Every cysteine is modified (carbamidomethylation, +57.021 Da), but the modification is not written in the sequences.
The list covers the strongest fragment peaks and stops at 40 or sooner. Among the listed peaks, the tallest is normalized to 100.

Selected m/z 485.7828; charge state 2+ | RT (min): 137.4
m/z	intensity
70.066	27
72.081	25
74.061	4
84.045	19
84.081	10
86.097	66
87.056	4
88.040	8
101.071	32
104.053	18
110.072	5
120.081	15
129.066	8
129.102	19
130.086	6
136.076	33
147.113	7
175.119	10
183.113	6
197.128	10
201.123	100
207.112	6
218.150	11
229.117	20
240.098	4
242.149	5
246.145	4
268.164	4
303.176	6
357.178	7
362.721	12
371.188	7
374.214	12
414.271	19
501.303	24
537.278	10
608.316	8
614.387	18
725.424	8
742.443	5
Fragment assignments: y(1) +K at 147.113; y(2) +A at 218.150; y(4) +PV at 414.271; y(5) +S at 501.303; y(6) +I at 614.387; y(7) +Q at 742.443; b(2) +DL at 229.117; b(3) +Q at 357.178; y(1)-H2O at 129.102; y(1)-NH3 at 130.086; y(5)-H2O 2+ at 242.149; y(7)-NH3 at 725.424; y(7)-H2O 2+ at 362.721; a(1) at 88.040; a(2) at 201.123; int(PV) at 197.128; int(PVA) at 268.164; immonium P at 70.066; immonium V at 72.081; immonium Q-NH3 at 84.045; immonium K-NH3 at 84.081; immonium L/I at 86.097; immonium Q at 101.071
Proposed peptide: DLQISPVAK
Assignment confidence: 0.99
Theoretical neutral mass: 969.5495 Da | Error: +1.6 ppm | Intensity explained: 74% | Bond coverage: 6 of 8 | From protein: Branched-chain-amino-acid aminotransferase (TRIADDRAFT_61621, B3SBH7) | Observed mass: 969.551 Da | Residues whose order the peaks leave open: D1-L2, P6-V7

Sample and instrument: The material is from Trichoplax sp. H2. Recorded for this sample: material: whole animals. Peptides were generated by digestion with trypsin. MS instrument: Q Exactive | fragmentation: HCD.